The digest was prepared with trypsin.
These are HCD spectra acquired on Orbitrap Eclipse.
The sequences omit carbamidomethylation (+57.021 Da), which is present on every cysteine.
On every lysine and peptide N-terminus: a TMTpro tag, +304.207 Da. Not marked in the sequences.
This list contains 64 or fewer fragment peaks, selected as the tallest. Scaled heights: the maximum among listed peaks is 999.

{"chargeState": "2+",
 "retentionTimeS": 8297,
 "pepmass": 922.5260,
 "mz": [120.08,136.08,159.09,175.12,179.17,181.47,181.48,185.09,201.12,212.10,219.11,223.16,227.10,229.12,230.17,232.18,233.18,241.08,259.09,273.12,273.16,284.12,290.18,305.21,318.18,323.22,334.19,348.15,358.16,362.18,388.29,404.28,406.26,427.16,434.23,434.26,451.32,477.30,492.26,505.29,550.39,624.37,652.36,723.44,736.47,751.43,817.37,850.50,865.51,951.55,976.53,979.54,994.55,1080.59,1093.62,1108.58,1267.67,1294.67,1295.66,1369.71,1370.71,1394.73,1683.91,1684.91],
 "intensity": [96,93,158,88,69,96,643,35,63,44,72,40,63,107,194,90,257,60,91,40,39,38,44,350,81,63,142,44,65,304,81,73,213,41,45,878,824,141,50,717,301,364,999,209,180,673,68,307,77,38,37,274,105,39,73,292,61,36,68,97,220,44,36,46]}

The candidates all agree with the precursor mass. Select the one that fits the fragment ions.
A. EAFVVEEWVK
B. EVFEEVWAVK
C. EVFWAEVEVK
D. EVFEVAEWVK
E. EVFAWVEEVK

EAFVVEEWVK (A). Count the b and y ions that match: 14 for A, 4 for B, 4 for C, 8 for D and 6 for E.

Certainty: 0.99
Marked peaks: 652.36 -> b3 | 434.26 -> b1 | 451.32 -> y1 | 505.29 -> b2 | 751.43 -> b4 | 624.37 -> a3 | 305.21 -> intact tag | 850.50 -> b5 | 550.39 -> y2 | 1108.58 -> b7 | 979.54 -> b6 | 406.26 -> a1 | 723.44 -> a4 | 736.47 -> y3 | 159.09 -> imm. W | 477.30 -> a2 | 229.12 -> int(VE) | 994.55 -> y5 | 120.08 -> imm. F | 259.09 -> int(EE) | 318.18 -> int(AFV) | 865.51 -> y4 | 1093.62 -> y6 | 219.11 -> int(AF) | 358.16 -> int(VEE) | 201.12 -> int(VE-CO) | 241.08 -> int(EE-H2O) | 1080.59 -> a7 | 951.55 -> a6 | 976.53 -> y5-H2O | 1294.67 -> b8